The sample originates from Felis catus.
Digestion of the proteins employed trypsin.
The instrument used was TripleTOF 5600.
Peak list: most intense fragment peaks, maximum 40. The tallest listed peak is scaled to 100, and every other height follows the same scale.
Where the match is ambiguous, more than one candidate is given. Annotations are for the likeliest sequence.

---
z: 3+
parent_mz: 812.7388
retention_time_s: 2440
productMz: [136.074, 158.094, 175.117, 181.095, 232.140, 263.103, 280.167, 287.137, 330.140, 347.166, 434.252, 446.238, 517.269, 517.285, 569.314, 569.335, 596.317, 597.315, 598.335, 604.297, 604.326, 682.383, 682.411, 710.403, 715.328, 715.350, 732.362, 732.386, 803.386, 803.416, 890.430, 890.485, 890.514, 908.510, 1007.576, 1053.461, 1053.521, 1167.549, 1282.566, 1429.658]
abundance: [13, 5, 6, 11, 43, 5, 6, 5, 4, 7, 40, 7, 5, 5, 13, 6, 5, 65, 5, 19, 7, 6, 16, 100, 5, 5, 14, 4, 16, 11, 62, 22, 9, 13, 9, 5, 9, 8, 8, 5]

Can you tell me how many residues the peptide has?
19 residues long.

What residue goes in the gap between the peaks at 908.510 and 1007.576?
Between the peaks lies a gap of 99.066, matching valine (V), for which the residue mass is 99.068.

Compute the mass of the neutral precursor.
By the relation M = (m/z − 1.00728) × 3, M is 2435.195 Da.

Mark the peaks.
| m/z | ion |
|---|---|
| 175.117 | y1 |
| 232.140 | y2 |
| 347.166 | y3 |
| 446.238 | y4 |
| 517.269 | y5 |
| 604.297 | y6 |
| 732.362 | y7 |
| 803.386 | y8 |
| 890.430 | y9 |
| 1167.549 | y11 |
| 1282.566 | y12 |
| 1429.658 | y13 |
| 715.328 | y13^2 |
| 434.252 | b1 |
| 597.315 | b2 |
| 710.403 | b3 |
| 908.510 | b5 |
| 1007.576 | b6 |
| 158.094 | y1-NH3 |
| 330.140 | y3-NH3 |
| 890.485 | b5-H2O |
| 569.314 | a2 |
| 682.411 | a3 |
| 263.103 | int(FD) |
| 287.137 | int(SAQ) |
| 136.074 | Imm-Y |

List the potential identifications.
1) [iTRAQ8plex]-EYIPTVFDNYSAQSAVDGR, very strong

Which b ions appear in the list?
b1, b2, b3, b5 and b6.